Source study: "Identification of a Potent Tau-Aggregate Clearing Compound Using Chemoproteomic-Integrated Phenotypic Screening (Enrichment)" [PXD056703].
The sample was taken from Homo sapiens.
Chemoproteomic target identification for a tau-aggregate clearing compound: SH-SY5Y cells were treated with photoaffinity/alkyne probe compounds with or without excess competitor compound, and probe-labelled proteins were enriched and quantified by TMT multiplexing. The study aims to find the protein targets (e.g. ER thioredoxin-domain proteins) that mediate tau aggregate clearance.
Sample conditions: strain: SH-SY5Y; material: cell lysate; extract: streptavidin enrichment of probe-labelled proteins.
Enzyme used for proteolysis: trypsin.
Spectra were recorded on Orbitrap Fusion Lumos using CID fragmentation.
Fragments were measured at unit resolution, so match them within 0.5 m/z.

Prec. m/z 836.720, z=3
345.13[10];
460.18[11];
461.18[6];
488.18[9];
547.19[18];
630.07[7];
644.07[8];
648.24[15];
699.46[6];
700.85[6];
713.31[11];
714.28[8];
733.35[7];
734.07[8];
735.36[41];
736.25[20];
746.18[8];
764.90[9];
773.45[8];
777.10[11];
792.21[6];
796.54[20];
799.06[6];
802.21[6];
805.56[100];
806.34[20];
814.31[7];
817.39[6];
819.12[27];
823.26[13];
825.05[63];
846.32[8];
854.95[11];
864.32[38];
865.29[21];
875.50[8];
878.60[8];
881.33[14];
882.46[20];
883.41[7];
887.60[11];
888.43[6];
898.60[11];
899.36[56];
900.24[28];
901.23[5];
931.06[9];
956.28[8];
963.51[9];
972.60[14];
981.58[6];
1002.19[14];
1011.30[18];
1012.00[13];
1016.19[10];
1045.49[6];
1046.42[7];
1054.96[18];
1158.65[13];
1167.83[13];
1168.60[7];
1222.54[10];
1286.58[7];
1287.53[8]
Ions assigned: 345.13 y3, 460.18 y4, 547.19 y5, 648.24 y6, 735.36 y7, 864.32 y8, 963.51 y9, 1222.54 y12, 733.35 y15²⁺, 777.10 y16²⁺, 805.56 y17²⁺, 854.95 y18²⁺, 898.60 y19²⁺, 1011.30 y21²⁺, 1054.96 y22²⁺, 488.18 b5, 713.31 b7, 899.36 b9, 956.28 b10, 1286.58 b14, 773.45 b17²⁺, 823.26 b18²⁺, 887.60 b19²⁺, 931.06 b20²⁺, 981.58 b21²⁺, 1167.83 b25²⁺, 796.54 y17-H2O²⁺, 1045.49 y22-H2O²⁺, 881.33 b9-H2O, 972.60 b21-H2O²⁺, 1158.65 b25-H2O²⁺, 736.25 y7+i, 865.29 y8+i, 900.24 b9+i
Best match: SANQSPQSVGSSGVDSGVESTSDGLR
Confidence: very high
Molecular formula: C98H162N32O45
Share of listed intensity explained: 65%
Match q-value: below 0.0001
Order not shown by the fragments: S1-Q4, P6-Q7, S12-V14, D15-G17, G24-L25